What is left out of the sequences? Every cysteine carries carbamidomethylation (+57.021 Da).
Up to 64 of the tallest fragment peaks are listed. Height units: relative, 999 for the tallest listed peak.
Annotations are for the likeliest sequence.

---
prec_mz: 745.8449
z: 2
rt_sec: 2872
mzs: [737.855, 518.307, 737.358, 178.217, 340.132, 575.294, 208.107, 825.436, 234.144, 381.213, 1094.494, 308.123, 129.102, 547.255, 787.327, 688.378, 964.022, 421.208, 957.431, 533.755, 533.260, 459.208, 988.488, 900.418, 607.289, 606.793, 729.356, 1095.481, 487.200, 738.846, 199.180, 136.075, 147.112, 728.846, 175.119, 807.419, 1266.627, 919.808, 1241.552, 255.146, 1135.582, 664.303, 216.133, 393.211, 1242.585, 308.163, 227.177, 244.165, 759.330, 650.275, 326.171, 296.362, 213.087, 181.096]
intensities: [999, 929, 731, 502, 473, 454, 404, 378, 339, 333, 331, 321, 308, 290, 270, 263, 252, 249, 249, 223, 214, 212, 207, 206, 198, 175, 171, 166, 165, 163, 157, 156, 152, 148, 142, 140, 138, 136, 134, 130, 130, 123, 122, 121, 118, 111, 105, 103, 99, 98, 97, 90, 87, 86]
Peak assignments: 129.102: y(1)-H2O | 136.075: Imm-Y | 147.112: y(1) | 181.096: a(2) | 216.133: y(2)-H2O | 234.144: y(2) | 381.213: y(3) | 575.294: y(5) | 688.378: y(6) | 807.419: y(7)-H2O | 825.436: y(7) | 988.488: y(8) | 1135.582: y(9)
Candidate: (-17.03)-QPM(+15.99)FYHLGHFSK [99%]
Formula: C71H95N17O17S; Calculated mass: 1489.6813 Da; Mass error: -4.0 ppm; Share of listed intensity explained: 23%; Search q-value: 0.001; Taxon: Homo sapiens; Neutral mass: 1489.675 Da

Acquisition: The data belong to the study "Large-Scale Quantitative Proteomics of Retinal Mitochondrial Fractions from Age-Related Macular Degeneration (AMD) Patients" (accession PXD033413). Sample origin: Homo sapiens. Experimental condition: material: retinal pigment epithelium, organelle-enriched fraction; clinical group: no AMD (Minnesota Grading System stage 1). The protein sample was treated with trypsin for digestion. Acquired on Orbitrap Fusion Lumos.